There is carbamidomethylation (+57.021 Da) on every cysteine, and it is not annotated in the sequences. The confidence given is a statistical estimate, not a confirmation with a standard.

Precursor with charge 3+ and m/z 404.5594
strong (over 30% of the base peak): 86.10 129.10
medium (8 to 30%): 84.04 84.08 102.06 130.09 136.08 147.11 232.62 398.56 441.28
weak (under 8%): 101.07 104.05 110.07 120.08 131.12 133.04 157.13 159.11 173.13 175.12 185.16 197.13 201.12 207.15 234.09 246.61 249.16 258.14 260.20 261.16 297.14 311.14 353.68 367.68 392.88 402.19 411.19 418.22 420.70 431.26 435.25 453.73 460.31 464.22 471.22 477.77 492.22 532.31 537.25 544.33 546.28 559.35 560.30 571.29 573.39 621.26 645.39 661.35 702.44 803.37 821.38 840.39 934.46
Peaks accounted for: y1 +K = 147.11; y2 +L = 260.20; y4 +SL = 460.31; y5 +L = 573.39; y6 +E = 702.44; y8^2 +DH = 477.77; b2 +EK = 258.14; y1-H2O = 129.10; y1-NH3 = 130.09; b4-H2O = 492.22; b4-H2O^2 = 246.61; b5-H2O = 621.26; b5-H2O^2 = 311.14; b6-H2O^2 = 367.68; b7-H2O = 821.38; b7-H2O^2 = 411.19; b8-H2O = 934.46; a1 = 102.06; parent-H2O^3 = 398.56; LS-CO internal = 173.13; LS internal = 201.12; Imm-E-H2O = 84.04; Imm-K-NH3 = 84.08; Imm-L/I = 86.10; Imm-H = 110.07
Top hit: EKDHELSLLK
Reliability: very high, 99%
Could also be: none found
Mods: none | Monoisotopic mass: 1210.6558 Da | Mass error: +0.5 ppm | Bond coverage: 6 of 9 | Taxon: Giardia intestinalis | Order taken from the database: E1-K2, D3-H4, S7-L8

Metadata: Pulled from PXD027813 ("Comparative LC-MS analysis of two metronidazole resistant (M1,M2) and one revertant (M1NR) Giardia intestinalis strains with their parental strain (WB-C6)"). The specimen is from Giardia lamblia ATCC 50803. Sample details: material: trophozoite cells; medium: TYI-S-33; strain: WB-C6; genotype: parental, metronidazole sensitive. Proteins were digested with trypsin. Fragmentation: HCD; instrument: Q Exactive Plus.